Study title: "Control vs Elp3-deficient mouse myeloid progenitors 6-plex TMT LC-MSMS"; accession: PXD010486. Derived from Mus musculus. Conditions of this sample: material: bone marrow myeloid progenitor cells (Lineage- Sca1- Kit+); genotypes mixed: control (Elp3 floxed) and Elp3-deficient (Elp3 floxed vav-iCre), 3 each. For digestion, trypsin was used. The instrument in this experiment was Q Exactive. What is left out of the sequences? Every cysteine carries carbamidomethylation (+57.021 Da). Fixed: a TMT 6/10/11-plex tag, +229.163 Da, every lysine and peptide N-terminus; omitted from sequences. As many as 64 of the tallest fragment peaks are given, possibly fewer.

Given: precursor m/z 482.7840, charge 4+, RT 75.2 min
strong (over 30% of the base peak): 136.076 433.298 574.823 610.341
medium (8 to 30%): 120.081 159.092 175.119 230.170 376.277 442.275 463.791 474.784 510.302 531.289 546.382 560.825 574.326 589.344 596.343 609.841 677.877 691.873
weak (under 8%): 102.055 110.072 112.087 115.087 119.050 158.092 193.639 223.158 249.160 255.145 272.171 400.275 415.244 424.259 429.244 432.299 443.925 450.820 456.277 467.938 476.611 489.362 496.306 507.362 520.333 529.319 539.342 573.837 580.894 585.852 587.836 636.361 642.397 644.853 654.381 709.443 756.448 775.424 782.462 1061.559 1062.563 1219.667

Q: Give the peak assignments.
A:
376.28 y1 +K
433.30 y2 +G
546.38 y3 +L
709.44 y4 +Y
424.26 b3^2 +MKE
474.78 b4^2 +T
510.30 b5^2 +A
574.82 b6^2 +E
1219.67 b7 +A
610.34 b7^2
691.87 b8^2 +Y
102.06 E immonium
136.08 Y immonium
230.17 tag ion

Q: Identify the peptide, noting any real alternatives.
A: MKETAEAYLGK
How sure: almost certain

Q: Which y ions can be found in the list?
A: y1, y2, y3 and y4.

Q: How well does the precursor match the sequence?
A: The theoretical m/z is 482.7837, which gives an error of +0.6 ppm.